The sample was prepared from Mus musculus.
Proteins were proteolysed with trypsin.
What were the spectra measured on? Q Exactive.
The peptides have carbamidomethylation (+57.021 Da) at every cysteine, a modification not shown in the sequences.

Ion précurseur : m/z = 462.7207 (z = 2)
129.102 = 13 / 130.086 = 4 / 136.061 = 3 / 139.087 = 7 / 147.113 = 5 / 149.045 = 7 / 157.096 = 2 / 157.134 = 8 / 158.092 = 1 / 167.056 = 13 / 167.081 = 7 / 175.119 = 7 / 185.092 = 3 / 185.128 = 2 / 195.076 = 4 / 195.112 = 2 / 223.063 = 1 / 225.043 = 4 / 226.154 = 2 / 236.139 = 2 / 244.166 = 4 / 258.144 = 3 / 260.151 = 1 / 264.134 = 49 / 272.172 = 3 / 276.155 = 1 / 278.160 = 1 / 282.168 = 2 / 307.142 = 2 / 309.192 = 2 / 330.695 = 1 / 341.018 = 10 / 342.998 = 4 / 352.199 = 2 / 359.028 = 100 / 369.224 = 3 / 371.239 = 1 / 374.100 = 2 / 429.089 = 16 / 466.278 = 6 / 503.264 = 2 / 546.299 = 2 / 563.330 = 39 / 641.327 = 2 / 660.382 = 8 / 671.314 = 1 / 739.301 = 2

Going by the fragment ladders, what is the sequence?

Charge 2+ and m/z 462.7207 put the neutral mass of the precursor at 923.427 Da.

Reading from the C-terminal end, the y series starts at water plus a proton (19.018):
y1 175.119: +156.101 = R
y2 272.172: +97.053 = P
y3 369.224: +97.052 = P
y4 466.278: +97.054 = P
y5 563.330: +97.052 = P
y6 660.382: +97.052 = P
From the end of the y ladder to the whole peptide (MH+): 264.05 = a stretch of undetermined residues

Sequence with mass gaps: (264.05 Da)PPPPPR.

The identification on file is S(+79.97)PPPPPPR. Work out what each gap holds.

- S(+79.97)P: calculated 264.051, observed 264.05
Total: 923.427 Da calculated, 923.427 Da from the precursor.

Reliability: 0.99
Fragment matches: {"158.092": "y1-17", "167.081": "b2-98", "175.119": "y1", "264.134": "b3-98", "272.172": "y2", "282.168": "y5(2+)", "330.695": "y6(2+)", "352.199": "y3-17", "369.224": "y3", "466.278": "y4", "546.299": "y5-17", "563.330": "y5", "660.382": "y6"}